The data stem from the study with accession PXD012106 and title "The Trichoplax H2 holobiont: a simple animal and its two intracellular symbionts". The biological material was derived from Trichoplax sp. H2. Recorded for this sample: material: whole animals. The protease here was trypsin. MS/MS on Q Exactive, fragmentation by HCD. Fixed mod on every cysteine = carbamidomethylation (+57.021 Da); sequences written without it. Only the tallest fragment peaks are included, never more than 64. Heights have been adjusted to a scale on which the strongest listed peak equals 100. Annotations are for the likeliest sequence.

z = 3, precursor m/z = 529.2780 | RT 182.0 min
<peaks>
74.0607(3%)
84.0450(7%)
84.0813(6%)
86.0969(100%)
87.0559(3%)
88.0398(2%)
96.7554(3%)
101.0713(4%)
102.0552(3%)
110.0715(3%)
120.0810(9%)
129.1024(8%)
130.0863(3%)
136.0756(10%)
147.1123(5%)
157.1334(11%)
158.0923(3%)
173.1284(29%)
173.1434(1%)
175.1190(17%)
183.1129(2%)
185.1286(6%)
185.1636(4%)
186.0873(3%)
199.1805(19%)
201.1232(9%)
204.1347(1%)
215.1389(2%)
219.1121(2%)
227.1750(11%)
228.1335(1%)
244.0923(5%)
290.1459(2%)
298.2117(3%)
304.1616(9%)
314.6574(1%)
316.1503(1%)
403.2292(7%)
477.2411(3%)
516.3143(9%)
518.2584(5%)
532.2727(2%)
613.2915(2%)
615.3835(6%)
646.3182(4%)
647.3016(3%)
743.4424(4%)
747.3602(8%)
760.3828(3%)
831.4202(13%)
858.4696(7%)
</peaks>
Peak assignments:
  74.0607 immonium T
  84.0450 immonium E-H2O
  86.0969 immonium L/I
  87.0559 immonium N
  88.0398 immonium D
  101.0713 immonium Q
  102.0552 immonium E
  157.1334 a2
  158.0923 y1-NH3
  175.1190 y1
  185.1286 b2
  186.0873 internal AN
  199.1805 internal LL-CO
  215.1389 internal LT
  227.1750 internal LL
  244.0923 internal DQ
  304.1616 y2
  314.6574 y5-H2O²⁺
  403.2292 y3
  518.2584 y4
  613.2915 b6
  646.3182 y5
  747.3602 y6
Suggested sequence: IANADQLLTQDVER [confident, 99%]
Mods: none; Chemical formula: C66H112N20O25; Theoretical neutral mass: 1584.8107 Da; Precursor mass error: +0.9 ppm; Share of listed intensity explained: 61%; Cleavages seen: 8 of 13; From protein: ABC transporter domain-containing protein (TRIADDRAFT_54985, B3RQH0); Observed mass: 1584.812 Da
Another precursor seems to contribute: SLDQVLLDR, 2+, precursor 529.80. Ions: b2 201.1232, y2 290.1459, b3 316.1503, y4 516.3143, y5 615.3835, y6 743.4424, y7 858.4696